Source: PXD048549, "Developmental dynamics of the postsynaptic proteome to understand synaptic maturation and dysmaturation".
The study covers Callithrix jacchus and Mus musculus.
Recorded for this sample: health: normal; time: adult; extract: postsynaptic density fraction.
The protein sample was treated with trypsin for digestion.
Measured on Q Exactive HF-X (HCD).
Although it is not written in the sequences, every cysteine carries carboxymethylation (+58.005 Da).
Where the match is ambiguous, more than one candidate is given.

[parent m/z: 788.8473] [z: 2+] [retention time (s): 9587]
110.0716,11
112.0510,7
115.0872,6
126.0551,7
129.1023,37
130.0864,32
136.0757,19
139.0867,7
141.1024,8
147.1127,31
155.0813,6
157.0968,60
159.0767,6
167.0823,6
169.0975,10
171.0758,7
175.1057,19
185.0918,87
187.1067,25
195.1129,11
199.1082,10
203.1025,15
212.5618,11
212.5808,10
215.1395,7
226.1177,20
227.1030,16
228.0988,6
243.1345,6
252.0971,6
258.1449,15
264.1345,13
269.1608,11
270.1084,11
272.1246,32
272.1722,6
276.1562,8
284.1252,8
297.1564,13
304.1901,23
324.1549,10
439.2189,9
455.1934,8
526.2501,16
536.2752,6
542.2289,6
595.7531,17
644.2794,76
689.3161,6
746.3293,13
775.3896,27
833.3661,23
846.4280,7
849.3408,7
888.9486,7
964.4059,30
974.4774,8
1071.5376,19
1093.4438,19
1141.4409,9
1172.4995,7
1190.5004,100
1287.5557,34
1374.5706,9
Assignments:
- y1, 147.1127
- y2, 276.1562
- y3, 439.2189
- y4, 526.2501
- y5, 689.3161
- y6, 746.3293
- y7, 833.3661
- y8, 964.4059
- y9, 1093.4438
- y10, 1190.5004
- y10++, 595.7531
- y11, 1287.5557
- y11++, 644.2794
- y12, 1374.5706
- b2, 203.1025
- y1-H2O, 129.1023
- y1-NH3, 130.0864
- y2-H2O, 258.1449
- y10-H2O, 1172.4995
- b2-H2O, 185.0918
- b3-H2O, 272.1246
- a2, 175.1057
- int(PP), 195.1129
- int(PE-CO), 199.1082
- int(PE), 227.1030
- int(PPE), 324.1549
- int(PPEM), 455.1934
- int(PPEMS), 542.2289
- imm Y, 136.0757
Candidates:
#1 TTSPPEMSGYSYEK - 99%
PTMs: none; Chemical formula: C68H101N15O26S; Calculated monoisotopic mass: 1575.6763 Da; Mass error: +2.4 ppm; From protein: Microtubule associated protein 1B (MAP1B, F6RH40); Organism: Callithrix jacchus; Precursor neutral mass: 1575.680 Da; Stretches of unproven order: none